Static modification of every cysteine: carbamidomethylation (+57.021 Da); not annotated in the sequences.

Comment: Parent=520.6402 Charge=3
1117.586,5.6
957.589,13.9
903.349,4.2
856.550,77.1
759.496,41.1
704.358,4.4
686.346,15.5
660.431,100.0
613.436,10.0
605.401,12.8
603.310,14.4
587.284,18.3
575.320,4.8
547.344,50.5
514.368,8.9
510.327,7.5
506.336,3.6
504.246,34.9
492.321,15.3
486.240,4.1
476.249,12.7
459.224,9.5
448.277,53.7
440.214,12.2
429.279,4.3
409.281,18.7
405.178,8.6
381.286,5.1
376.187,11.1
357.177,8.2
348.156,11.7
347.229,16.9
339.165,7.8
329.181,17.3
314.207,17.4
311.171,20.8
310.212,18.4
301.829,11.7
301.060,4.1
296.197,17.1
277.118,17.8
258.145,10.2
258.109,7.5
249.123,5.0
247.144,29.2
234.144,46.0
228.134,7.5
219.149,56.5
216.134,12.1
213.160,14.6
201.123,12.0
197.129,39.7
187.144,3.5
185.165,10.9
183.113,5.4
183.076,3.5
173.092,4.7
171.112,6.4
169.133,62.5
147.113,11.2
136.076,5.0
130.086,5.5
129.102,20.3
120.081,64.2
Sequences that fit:
1. VFEAGVTPVLVTISK (prob. 99%)
Monoisotopic mass: 1558.8970 Da | Share of listed intensity explained: 85% | Cleavages seen: 12 of 14 | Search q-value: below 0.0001 | Stretches of unproven order: V1-F2, A4-G5
Peak annotations: 660.431: y6; 856.550: y8; 120.081: imm(F); 169.133: int(PV-CO); 219.149: a2; 448.277: y4; 547.344: y5; 234.144: y2; 759.496: y7; 197.129: int(PV); 504.246: b5; 247.144: b2; 129.102: y1-H2O; 409.281: int(PVLV); 310.212: int(PVL); 277.118: int(FE); 314.207: int(LVT); 329.181: int(AGVT); 296.197: int(LVT-H2O); 347.229: y3; 686.346: b7-H2O; 213.160: int(VL); 603.310: b6; 957.589: y9; 476.249: a5; 216.134: y2-H2O; 201.123: int(VT); 348.156: int(FEA); 147.113: y1; 376.187: b3; 185.165: int(VL-CO); 258.145: int(GVT); 405.178: int(FEAG); 357.177: int(EAGV); 258.109: int(EAG); 510.327: int(PVLVT); 228.134: int(AGV); 130.086: y1-NH3; 183.113: int(VT-H2O); 249.123: int(FE-CO); 575.320: a6; 704.358: b7; 486.240: b5-H2O

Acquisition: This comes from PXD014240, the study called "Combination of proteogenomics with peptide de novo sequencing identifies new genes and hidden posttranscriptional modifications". Sample organism: Sordaria macrospora. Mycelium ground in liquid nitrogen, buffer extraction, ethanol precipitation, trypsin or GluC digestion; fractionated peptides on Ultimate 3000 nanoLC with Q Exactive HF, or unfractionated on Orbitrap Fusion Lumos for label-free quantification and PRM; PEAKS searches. Conditions of this sample: strain: R19027 (wild type); genotype: wild type; genome: PRJNA391581; material: mycelium; time: 7 days; medium: BMM liquid medium; method: trypsin digestion, pH 8. Digest: trypsin.